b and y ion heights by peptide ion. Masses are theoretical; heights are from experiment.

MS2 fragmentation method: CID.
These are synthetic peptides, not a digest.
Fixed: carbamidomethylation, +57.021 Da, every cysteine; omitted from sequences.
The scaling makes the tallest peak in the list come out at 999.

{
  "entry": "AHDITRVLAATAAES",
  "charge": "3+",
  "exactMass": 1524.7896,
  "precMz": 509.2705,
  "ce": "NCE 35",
  "MZ": [209.103,219.111,235.092,306.130,324.130,347.685,377.167,397.219,437.214,453.761,478.214,489.280,494.775,524.799,538.262,545.299,549.251,575.322,601.841,610.841,620.289,646.359,659.354,694.363,710.881,733.373,793.432,832.441,906.516,977.553,988.542,1048.590,1149.637],
  "y": [66,34,39,21,23,25,12,43,18,91,40,58,47,55,7,3,9,148,485,268,12,455,20,2,999,11,6,8,14,7,1,10,2],
  "label": ["b2","b4^2+","y2","y3","b3","b6^2+","y4","b7^2+","b4","b8^2+","y5","b9^2+","y10^2+","b10^2+","b5","y11^2+","y6","b11^2+","y12^2+","b12^2+","y7","b13^2+","y13^2+","b6","b14^2+","y8","b7","y9","b8","b9","y10","b10","b11"]
}

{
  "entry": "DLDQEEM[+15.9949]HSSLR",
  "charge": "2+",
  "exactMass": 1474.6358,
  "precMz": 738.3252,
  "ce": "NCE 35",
  "MZ": [229.118,288.203,344.145,373.684,375.235,438.206,462.267,472.204,551.211,566.756,594.727,599.326,601.246,624.270,651.269,680.812,730.289,746.361,875.404,877.324,1004.447,1014.383,1101.415,1132.505,1188.447,1247.532,1301.531],
  "y": [65,56,74,10,249,19,506,80,12,538,5,517,195,999,2,883,286,183,519,79,400,257,180,59,57,88,109],
  "label": ["b2","y2","b3","y6^2+","y3","y7^2+","y4","b4","b9^2+","y9^2+","b10^2+","y5","b5","y10^2+","b11^2+","y11^2+","b6","y6","y7","b7","y8","b8","b9","y9","b10","y10","b11"]
}

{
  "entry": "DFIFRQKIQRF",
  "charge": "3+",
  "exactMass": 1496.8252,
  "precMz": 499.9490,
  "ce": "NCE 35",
  "MZ": [166.086,263.103,282.169,322.187,340.182,346.216,376.187,404.211,410.245,450.246,488.296,523.255,524.801,561.830,563.330,588.830,618.372,666.880,679.356,691.425,691.906,807.415,819.484,935.510,975.585,1048.594],
  "y": [26,169,29,9,1,8,37,4,8,134,108,3,63,999,180,4,886,26,12,32,32,14,10,17,1,1],
  "label": ["y1","b2","y4^2+","y2","b5^2+","y5^2+","b3","b6^2+","y6^2+","y3","y7^2+","b4","b8^2+","y8^2+","y4","b9^2+","y9^2+","b10^2+","b5","y5","y10^2+","b6","y6","b7","y7","b8"]
}